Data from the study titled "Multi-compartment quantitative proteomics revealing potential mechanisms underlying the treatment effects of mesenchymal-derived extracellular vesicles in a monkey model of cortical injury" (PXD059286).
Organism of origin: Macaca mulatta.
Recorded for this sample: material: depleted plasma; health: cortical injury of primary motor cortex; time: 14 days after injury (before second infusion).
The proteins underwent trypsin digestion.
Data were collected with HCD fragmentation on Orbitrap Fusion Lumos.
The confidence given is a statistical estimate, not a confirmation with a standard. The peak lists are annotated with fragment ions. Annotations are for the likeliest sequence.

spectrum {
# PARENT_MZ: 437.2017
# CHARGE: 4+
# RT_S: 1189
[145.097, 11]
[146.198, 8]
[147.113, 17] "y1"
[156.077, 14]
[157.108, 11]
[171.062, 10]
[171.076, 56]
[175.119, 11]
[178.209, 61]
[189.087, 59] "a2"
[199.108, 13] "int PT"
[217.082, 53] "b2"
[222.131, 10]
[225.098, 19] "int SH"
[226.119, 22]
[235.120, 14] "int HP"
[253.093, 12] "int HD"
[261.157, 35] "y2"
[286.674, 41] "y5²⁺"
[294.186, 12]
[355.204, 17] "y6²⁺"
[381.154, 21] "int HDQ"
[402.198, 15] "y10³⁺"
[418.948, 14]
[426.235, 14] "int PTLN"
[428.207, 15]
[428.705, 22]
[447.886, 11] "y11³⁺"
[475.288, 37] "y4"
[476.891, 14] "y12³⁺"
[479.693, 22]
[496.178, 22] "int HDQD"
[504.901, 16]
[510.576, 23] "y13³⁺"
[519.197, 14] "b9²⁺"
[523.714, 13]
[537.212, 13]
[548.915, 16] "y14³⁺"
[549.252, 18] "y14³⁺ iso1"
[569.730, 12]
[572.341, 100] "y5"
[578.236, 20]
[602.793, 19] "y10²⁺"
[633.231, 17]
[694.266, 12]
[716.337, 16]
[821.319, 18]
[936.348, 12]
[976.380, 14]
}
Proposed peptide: TDTSHHDQDHPTLNK
Assignment confidence: 99%
Molecular formula: C71H108N24O28 | Calculated mass: 1744.7765 Da | Explained intensity: 57% | Backbone bonds with an ion: 10 of 14 | Observed mass: 1744.778 Da | Residues whose order the peaks leave open: H6-D9, T12-L13